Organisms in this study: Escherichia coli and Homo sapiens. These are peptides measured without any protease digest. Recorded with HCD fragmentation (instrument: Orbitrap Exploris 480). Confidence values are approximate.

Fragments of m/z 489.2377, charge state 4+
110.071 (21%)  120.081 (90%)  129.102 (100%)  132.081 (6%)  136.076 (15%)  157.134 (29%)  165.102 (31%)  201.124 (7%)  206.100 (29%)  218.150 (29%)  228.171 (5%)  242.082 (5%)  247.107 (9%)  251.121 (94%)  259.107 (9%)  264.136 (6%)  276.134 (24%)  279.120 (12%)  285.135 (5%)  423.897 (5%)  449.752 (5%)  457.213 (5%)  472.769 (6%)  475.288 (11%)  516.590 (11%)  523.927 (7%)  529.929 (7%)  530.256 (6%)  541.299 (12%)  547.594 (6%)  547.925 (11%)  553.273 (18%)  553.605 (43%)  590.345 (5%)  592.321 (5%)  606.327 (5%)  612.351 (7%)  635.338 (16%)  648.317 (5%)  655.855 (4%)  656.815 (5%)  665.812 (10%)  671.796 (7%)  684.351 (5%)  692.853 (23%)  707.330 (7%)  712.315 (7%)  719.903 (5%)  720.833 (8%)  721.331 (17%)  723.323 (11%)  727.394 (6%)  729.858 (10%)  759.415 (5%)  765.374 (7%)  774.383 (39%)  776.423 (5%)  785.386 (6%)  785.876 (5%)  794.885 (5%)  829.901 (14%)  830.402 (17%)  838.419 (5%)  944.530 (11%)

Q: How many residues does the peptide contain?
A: Number of residues: 17.

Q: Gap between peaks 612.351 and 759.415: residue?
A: The peaks are 147.064 apart, matching phenylalanine (F) with residue mass 147.068.

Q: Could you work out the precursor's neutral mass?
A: Applying (m/z − 1.00728) × 4 yields 1952.922 Da.

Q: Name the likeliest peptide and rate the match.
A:
- MFQYDSTHGKFHGTVKA, probability 0.99

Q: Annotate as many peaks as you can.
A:
218.150,y2
475.288,y5
612.351,y6
759.415,y7
944.530,y9
472.769,y9^2
541.299,y10^2
635.338,y12^2
423.897,y12^3
692.853,y13^2
774.383,y14^2
516.590,y14^3
838.419,y15^2
671.796,b11^2
201.124,y2-NH3
765.374,y14-H2O^2
829.901,y15-NH3^2
251.121,a2
228.171,int VK
276.134,int FQ
285.135,int FH
110.071,imm. H
120.081,imm. F
136.076,imm. Y
830.402,y15-NH3^2 isotope

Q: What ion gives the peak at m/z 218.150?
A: mz=218.150; ion=y2; description=the last 2 residues (KA), charge 1+

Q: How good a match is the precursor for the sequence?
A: Theory gives m/z 489.2374; the error is then +0.7 ppm.

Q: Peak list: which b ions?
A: b11.